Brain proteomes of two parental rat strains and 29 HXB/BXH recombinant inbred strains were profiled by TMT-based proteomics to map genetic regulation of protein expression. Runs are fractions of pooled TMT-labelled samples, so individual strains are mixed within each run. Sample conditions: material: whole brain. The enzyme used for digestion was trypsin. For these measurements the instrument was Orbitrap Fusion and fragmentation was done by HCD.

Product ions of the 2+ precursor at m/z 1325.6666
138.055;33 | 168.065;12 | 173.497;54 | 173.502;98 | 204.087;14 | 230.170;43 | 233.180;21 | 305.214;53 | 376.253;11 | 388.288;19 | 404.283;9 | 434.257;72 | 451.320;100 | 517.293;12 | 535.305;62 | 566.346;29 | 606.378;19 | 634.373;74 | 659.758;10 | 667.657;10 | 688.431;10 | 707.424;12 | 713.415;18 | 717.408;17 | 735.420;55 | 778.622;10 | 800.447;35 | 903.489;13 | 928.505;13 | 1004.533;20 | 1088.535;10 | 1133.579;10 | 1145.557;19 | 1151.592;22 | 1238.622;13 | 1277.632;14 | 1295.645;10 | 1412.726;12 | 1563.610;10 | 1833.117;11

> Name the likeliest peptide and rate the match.
(tmtpro)-ETVTWTESGPLGC(cam)QSFDK(tmtpro)
Estimated probability: 99%
Could also be: -

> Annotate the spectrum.
451.320 (y_1), 634.373 (b_3), 434.257 (b_1), 535.305 (b_2), 735.420 (b_4), 305.214 (intact tag), 800.447 (y_4), 566.346 (y_2), 1151.592 (b_7), 1004.533 (b_6-H2O), 1145.557 (y_7), 606.378 (a_3), 713.415 (y_3), 717.408 (b_4-H2O), 1277.632 (b_9-H2O), 903.489 (b_5-H2O), 928.505 (y_5), 1238.622 (b_8), 1412.726 (y_10), 707.424 (a_4), 517.293 (b_2-H2O), 1133.579 (b_7-H2O), 1088.535 (y_6), 1295.645 (b_9)